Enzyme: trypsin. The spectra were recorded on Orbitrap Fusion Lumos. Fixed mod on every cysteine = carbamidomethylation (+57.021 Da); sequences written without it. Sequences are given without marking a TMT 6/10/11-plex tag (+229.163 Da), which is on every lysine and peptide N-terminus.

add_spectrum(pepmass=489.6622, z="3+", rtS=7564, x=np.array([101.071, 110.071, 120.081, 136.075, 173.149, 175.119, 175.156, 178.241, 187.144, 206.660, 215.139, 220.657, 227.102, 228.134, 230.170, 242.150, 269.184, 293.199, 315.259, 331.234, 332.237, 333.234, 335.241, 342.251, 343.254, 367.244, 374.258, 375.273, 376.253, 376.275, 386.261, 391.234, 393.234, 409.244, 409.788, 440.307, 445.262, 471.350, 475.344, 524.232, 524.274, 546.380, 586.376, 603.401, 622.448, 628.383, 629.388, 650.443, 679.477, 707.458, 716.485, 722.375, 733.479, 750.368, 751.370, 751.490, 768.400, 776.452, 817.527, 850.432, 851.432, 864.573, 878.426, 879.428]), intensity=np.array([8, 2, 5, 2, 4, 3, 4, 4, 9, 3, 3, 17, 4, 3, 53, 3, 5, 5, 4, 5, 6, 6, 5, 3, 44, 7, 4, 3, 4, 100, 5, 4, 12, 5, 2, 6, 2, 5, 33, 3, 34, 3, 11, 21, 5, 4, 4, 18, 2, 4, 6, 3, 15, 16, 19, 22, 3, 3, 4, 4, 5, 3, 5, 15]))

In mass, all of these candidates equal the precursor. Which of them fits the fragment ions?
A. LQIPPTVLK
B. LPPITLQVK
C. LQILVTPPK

B, that is, LPPITLQVK. b and y ions matched in the spectrum: 2 for A, 10 for B and 2 for C.

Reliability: confident
Fragment assignments: 101.071 = Q immonium | 187.144 = internal-IT-CO | 215.139 = internal-IT | 228.134 = internal-QV | 230.170 = tag ion | 242.150 = internal-LQ | 315.259 = a1 | 343.254 = b1 | 376.275 = y1 | 409.244 = internal-PPIT | 440.307 = b2 | 475.344 = y2 | 586.376 = y3-NH3 | 603.401 = y3 | 622.448 = a4 | 650.443 = b4 | 716.485 = y4 | 733.479 = b5-H2O | 751.490 = b5 | 817.527 = y5 | 864.573 = b6